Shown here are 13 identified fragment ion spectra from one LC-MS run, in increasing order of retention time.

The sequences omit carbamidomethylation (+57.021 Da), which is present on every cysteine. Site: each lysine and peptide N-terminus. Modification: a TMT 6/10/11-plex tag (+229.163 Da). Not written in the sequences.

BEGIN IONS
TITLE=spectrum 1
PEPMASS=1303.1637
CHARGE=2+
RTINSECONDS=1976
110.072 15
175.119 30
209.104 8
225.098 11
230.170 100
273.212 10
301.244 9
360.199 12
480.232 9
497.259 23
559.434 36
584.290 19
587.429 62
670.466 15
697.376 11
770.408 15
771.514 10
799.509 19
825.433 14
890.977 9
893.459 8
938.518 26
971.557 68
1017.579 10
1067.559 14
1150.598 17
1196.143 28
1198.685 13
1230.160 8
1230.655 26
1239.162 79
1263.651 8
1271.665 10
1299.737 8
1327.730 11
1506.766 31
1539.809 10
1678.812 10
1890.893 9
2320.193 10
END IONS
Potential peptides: {"KM(+15.99)EGDLNEM(+15.99)EIQLSHANR": "near certain, 99%"}
Assignments:
- 175.119: y1
- 360.199: y3
- 497.259: y4
- 584.290: y5
- 697.376: y6
- 825.433: y7
- 938.518: y8
- 1067.559: y9
- 587.429: b1
- 480.232: y4-NH3
- 1150.598: y10-CH4SO
- 1506.766: y13-CH4SO
- 1678.812: y15-CH4SO
- 670.466: b2-CH4SO
- 799.509: b3-CH4SO
- 971.557: b5-CH4SO
- 1198.685: b7-CH4SO
- 1327.730: b8-CH4SO
- 559.434: a1
- 110.072: imm H
- 230.170: whole tag

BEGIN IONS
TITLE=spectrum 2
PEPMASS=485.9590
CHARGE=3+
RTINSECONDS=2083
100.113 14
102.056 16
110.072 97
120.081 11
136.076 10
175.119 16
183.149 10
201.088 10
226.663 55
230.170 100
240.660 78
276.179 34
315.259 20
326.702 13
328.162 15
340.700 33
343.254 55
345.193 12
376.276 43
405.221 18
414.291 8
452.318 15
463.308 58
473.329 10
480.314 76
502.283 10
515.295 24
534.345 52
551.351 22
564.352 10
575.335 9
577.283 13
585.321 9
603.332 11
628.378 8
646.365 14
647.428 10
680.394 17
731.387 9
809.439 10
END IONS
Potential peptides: {"LHAEELASK": "near certain, 99%"}
Assignments:
- 376.276: y1
- 463.308: y2
- 534.345: y3
- 647.428: y4
- 343.254: b1
- 480.314: b2
- 240.660: b2^2
- 551.351: b3
- 276.179: b3^2
- 680.394: b4
- 340.700: b4^2
- 809.439: b5
- 405.221: b5^2
- 315.259: a1
- 452.318: a2
- 201.088: internal AE
- 102.056: imm E
- 110.072: imm H
- 230.170: whole tag

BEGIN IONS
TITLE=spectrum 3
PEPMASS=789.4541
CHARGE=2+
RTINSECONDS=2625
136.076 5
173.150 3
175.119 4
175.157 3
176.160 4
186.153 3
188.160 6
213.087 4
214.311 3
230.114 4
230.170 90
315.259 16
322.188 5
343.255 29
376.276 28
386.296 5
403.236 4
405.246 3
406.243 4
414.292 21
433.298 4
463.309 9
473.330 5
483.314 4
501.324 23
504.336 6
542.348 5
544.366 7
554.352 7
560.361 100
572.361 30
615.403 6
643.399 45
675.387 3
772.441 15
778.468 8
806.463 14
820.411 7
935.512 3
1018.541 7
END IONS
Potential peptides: {"LASAAYPDPSK": "near certain, 99%"}
Assignments:
- 376.276: y1
- 463.309: y2
- 560.361: y3
- 675.387: y4
- 772.441: y5
- 935.512: y6
- 343.255: b1
- 414.292: b2
- 501.324: b3
- 572.361: b4
- 643.399: b5
- 806.463: b6
- 1018.541: b8
- 542.348: y3-H2O
- 483.314: b3-H2O
- 554.352: b4-H2O
- 315.259: a1
- 386.296: a2
- 473.330: a3
- 544.366: a4
- 615.403: a5
- 778.468: a6
- 213.087: internal PD
- 230.114: internal ASA
- 136.076: imm Y
- 230.170: whole tag

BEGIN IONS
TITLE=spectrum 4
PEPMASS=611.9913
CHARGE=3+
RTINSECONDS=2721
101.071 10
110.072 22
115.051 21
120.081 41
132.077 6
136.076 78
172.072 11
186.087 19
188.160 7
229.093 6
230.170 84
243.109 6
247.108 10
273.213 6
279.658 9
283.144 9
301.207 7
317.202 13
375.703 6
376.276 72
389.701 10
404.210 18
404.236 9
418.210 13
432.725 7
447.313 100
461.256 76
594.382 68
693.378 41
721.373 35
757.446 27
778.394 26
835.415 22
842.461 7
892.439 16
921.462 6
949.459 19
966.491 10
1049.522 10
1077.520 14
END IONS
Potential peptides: {"SSGPYGGGGQYFAK": "very likely, 90%"}
Assignments:
- 376.276: y1
- 447.313: y2
- 594.382: y3
- 757.446: y4
- 317.202: b1
- 404.236: b2
- 461.256: b3
- 721.373: b5
- 778.394: b6
- 835.415: b7
- 892.439: b8
- 949.459: b9
- 1077.520: b10
- 693.378: a5
- 921.462: a9
- 1049.522: a10
- 115.051: internal GG
- 172.072: internal GGG
- 186.087: internal GQ
- 229.093: internal GGGG
- 243.109: internal GGQ
- 101.071: imm Q
- 120.081: imm F
- 136.076: imm Y
- 230.170: whole tag

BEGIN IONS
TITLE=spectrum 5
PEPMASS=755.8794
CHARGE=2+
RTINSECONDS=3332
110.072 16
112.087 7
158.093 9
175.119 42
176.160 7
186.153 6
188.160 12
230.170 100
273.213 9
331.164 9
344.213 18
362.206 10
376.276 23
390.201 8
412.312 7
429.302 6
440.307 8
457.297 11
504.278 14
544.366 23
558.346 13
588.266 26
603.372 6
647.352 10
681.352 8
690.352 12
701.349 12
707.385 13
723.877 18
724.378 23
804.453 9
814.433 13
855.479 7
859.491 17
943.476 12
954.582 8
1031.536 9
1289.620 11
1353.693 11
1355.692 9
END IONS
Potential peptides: {"CM(+15.99)DILELSER": "very likely, 90%"}
Assignments:
- 175.119: y1
- 504.278: y4
- 859.491: y7
- 390.201: b1
- 158.093: y1-NH3
- 588.266: b3-CH4SO
- 701.349: b4-CH4SO
- 814.433: b5-CH4SO
- 943.476: b6-CH4SO
- 362.206: a1
- 723.877: precursor-CH4SO^2
- 112.087: imm R-NH3
- 230.170: whole tag
- 724.378: precursor-CH4SO^2 M+1

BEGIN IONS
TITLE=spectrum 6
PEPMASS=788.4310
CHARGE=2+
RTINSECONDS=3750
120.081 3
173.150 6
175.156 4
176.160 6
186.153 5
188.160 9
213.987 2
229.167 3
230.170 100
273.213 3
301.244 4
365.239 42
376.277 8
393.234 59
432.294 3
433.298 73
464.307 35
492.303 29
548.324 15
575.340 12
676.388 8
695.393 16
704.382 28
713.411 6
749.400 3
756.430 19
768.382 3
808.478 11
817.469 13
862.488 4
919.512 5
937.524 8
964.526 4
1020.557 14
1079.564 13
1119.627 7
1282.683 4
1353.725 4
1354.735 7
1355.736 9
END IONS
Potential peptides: {"YVM(+15.99)ELFDGK": "near certain, 99%"}
Assignments:
- 376.277: y1
- 433.298: y2
- 548.324: y3
- 695.393: y4
- 808.478: y5
- 937.524: y6
- 393.234: b1
- 492.303: b2
- 768.382: b4
- 919.512: y6-H2O
- 1020.557: y7-CH4SO
- 1119.627: y8-CH4SO
- 575.340: b3-CH4SO
- 704.382: b4-CH4SO
- 817.469: b5-CH4SO
- 1079.564: b7-CH4SO
- 365.239: a1
- 464.307: a2
- 756.430: precursor-CH4SO^2
- 120.081: imm F
- 230.170: whole tag

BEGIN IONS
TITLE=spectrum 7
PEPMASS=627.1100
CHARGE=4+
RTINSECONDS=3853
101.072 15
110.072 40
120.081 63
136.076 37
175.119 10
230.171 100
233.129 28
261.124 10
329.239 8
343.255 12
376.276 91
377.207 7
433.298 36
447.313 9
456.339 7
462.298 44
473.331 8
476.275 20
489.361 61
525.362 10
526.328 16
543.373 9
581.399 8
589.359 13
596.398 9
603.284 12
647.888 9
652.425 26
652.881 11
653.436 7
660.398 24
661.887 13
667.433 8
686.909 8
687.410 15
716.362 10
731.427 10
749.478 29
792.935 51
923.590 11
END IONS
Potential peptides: {"VIRPLDQPSSFDATPYIK": "near certain, 99%"}
Assignments:
- 376.276: y1
- 489.361: y2
- 652.425: y3
- 749.478: y4
- 329.239: b1
- 923.590: b6
- 462.298: b6^2
- 526.328: b7^2
- 661.887: b10^2
- 792.935: b12^2
- 581.399: b3-NH3
- 652.881: b10-H2O^2
- 233.129: internal PY-CO
- 261.124: internal PY
- 101.072: imm Q
- 120.081: imm F
- 136.076: imm Y
- 230.171: whole tag

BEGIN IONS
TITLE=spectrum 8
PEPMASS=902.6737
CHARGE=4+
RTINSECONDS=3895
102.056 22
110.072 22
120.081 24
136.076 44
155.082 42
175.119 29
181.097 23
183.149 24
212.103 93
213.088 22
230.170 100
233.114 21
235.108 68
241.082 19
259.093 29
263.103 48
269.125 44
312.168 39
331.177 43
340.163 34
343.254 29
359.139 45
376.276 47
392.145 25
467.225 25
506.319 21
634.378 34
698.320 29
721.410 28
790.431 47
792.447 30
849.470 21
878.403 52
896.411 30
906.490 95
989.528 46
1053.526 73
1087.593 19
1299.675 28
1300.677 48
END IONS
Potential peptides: {"LYQSAGGM(+15.99)PGGM(+15.99)PGGFPGGGAPPSGGASSGPTIEEVD": "very likely, 90%"}
Assignments:
- 233.114: y2
- 343.254: b1
- 506.319: b2
- 634.378: b3
- 721.410: b4
- 792.447: b5
- 849.470: b6
- 906.490: b7
- 1053.526: b8
- 989.528: b8-CH4SO
- 212.103: internal PGG
- 269.125: internal PGGG
- 340.163: internal PGGGA
- 359.139: internal GGM(+15.99)P
- 467.225: internal PPSGGA
- 102.056: imm E
- 120.081: imm F
- 136.076: imm Y
- 230.170: whole tag

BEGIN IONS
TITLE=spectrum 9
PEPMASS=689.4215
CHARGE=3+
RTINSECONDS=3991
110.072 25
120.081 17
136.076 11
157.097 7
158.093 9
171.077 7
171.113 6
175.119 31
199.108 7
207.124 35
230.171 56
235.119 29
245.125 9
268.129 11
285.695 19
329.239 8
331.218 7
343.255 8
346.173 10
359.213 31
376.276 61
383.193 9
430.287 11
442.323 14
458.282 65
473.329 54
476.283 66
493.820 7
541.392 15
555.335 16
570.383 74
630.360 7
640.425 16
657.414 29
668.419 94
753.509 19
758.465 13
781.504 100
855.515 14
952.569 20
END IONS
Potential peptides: {"EVPLLPHVPPTSPPK": "near certain, 99%"}
Assignments:
- 376.276: y1
- 473.329: y2
- 570.383: y3
- 285.695: y3^2
- 657.414: y4
- 758.465: y5
- 855.515: y6
- 952.569: y7
- 359.213: b1
- 458.282: b2
- 555.335: b3
- 668.419: b4
- 781.504: b5
- 331.218: a1
- 430.287: a2
- 640.425: a4
- 753.509: a5
- 171.113: internal PT-CO
- 199.108: internal PT
- 207.124: internal PH-CO
- 235.119: internal PH
- 383.193: internal PPTS
- 110.072: imm H
- 230.171: whole tag

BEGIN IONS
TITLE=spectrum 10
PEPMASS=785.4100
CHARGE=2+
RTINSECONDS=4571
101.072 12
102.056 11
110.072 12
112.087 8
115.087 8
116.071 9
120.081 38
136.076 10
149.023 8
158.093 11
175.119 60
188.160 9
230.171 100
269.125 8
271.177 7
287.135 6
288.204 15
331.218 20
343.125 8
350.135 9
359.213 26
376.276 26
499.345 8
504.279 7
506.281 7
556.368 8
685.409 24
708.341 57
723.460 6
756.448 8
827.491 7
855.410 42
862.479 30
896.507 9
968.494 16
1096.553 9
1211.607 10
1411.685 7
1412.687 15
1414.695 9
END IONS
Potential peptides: {"EFSDFIQAVER": "near certain, 99%"}
Assignments:
- 175.119: y1
- 862.479: y7
- 1211.607: y10
- 359.213: b1
- 506.281: b2
- 708.341: b4
- 855.410: b5
- 968.494: b6
- 1096.553: b7
- 158.093: y1-NH3
- 287.135: y2-NH3
- 331.218: a1
- 350.135: internal FSD
- 101.072: imm Q
- 102.056: imm E
- 112.087: imm R-NH3
- 120.081: imm F
- 230.171: whole tag

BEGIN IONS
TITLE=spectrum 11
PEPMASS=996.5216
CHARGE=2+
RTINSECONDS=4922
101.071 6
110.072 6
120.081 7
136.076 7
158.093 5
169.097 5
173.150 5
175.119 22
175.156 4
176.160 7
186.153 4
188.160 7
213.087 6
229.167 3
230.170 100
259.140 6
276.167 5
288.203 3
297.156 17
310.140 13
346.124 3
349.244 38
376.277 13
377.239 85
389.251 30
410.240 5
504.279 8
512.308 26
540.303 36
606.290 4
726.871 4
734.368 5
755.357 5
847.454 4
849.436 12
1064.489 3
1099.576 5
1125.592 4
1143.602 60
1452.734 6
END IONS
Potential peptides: {"FYPPDPAQLTEDITR": "near certain, 99%"}
Assignments:
- 175.119: y1
- 276.167: y2
- 389.251: y3
- 504.279: y4
- 734.368: y6
- 847.454: y7
- 1143.602: y10
- 1452.734: y13
- 726.871: y13^2
- 377.239: b1
- 540.303: b2
- 849.436: b5
- 158.093: y1-NH3
- 259.140: y2-NH3
- 1125.592: y10-H2O
- 349.244: a1
- 512.308: a2
- 169.097: internal PA
- 213.087: internal PD
- 297.156: internal PAQ
- 310.140: internal PPD
- 346.124: internal TED
- 410.240: internal PAQL
- 606.290: internal PPDPAQ
- 101.071: imm Q
- 120.081: imm F
- 136.076: imm Y
- 230.170: whole tag

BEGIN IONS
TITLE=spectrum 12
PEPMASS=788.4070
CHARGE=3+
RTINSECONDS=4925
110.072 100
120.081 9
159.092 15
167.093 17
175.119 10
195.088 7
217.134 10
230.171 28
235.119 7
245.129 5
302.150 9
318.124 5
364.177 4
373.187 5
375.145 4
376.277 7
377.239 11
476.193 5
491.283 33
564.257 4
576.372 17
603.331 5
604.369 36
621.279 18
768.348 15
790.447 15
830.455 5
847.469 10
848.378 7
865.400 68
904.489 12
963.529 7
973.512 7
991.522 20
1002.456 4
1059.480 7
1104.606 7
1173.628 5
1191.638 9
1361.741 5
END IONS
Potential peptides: {"FNIWGGSLSLGHPFGATGCR": "near certain, 99%"}
Assignments:
- 175.119: y1
- 564.257: y5
- 621.279: y6
- 768.348: y7
- 865.400: y8
- 1002.456: y9
- 1059.480: y10
- 377.239: b1
- 491.283: b2
- 604.369: b3
- 790.447: b4
- 847.469: b5
- 904.489: b6
- 991.522: b7
- 1104.606: b8
- 1191.638: b9
- 1361.741: b11
- 318.124: y2-NH3
- 375.145: y3-NH3
- 476.193: y4-NH3
- 848.378: y8-NH3
- 973.512: b7-H2O
- 1173.628: b9-H2O
- 576.372: a3
- 963.529: a7
- 167.093: internal GH-CO
- 195.088: internal GH
- 217.134: internal PF-CO
- 235.119: internal HP
- 245.129: internal PF
- 302.150: internal PFG
- 373.187: internal PFGA
- 110.072: imm H
- 120.081: imm F
- 159.092: imm W
- 230.171: whole tag

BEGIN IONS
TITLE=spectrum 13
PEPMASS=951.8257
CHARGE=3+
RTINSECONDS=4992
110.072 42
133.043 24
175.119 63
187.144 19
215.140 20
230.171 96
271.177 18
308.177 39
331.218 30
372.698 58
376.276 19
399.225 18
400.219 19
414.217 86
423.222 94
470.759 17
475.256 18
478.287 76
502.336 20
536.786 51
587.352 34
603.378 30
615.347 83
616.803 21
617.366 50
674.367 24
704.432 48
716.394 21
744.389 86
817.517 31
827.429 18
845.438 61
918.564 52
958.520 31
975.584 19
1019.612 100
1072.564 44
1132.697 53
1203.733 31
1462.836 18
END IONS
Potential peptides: {"TFHETLNCCGSNALTTLTTTILR": "near certain, 99%"}
Assignments:
- 175.119: y1
- 502.336: y4
- 603.378: y5
- 704.432: y6
- 817.517: y7
- 918.564: y8
- 1019.612: y9
- 1132.697: y10
- 1203.733: y11
- 331.218: b1
- 478.287: b2
- 615.347: b3
- 308.177: b3^2
- 744.389: b4
- 372.698: b4^2
- 845.438: b5
- 423.222: b5^2
- 958.520: b6
- 1072.564: b7
- 536.786: b7^2
- 616.803: b8^2
- 271.177: y2-NH3
- 827.429: b5-H2O
- 414.217: b5-H2O^2
- 470.759: b6-H2O^2
- 587.352: a3
- 716.394: a4
- 187.144: internal TL-CO
- 215.140: internal TL
- 400.219: internal NALT
- 110.072: imm H
- 133.043: imm C(cam)
- 230.171: whole tag

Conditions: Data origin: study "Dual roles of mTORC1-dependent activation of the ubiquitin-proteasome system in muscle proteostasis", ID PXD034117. This one is from Mus musculus. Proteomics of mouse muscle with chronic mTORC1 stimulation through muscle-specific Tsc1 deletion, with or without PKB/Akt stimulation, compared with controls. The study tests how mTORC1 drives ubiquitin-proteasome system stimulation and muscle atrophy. Sample conditions: material: skeletal muscle. The peptides result from digestion with trypsin. The instrument was Q Exactive HF.